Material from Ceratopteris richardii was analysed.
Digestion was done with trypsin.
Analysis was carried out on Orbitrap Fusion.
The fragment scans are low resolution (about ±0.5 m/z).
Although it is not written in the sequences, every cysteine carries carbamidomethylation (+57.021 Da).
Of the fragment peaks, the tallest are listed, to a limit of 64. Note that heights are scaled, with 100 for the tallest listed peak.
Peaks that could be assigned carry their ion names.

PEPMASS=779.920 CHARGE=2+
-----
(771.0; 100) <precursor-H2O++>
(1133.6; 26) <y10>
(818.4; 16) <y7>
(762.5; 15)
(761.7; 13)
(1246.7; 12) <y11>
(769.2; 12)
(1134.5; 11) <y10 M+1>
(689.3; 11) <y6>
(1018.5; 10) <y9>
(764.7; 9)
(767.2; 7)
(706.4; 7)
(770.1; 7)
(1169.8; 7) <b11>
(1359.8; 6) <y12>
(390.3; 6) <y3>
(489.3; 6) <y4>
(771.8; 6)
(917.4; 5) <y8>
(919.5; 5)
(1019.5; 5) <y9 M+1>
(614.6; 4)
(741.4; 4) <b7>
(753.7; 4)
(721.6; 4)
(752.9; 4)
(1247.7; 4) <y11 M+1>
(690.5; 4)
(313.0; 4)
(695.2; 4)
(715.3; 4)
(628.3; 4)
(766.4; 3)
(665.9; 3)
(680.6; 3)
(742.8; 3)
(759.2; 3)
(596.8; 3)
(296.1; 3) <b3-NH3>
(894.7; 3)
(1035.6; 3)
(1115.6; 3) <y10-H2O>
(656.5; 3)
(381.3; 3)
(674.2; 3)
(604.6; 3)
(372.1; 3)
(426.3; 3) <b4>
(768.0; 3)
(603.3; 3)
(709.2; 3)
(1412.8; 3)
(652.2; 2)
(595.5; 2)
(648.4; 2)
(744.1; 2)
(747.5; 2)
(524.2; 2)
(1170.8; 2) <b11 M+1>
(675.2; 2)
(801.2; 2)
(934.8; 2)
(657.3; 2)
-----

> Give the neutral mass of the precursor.
Neutral mass = 2 × (m/z − 1.00728) = 1557.825 Da.

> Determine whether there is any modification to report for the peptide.
No, nothing to report.

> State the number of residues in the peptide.
14 residues in total.

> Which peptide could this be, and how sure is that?
  QALIDTVESLVENK (prob. 99%)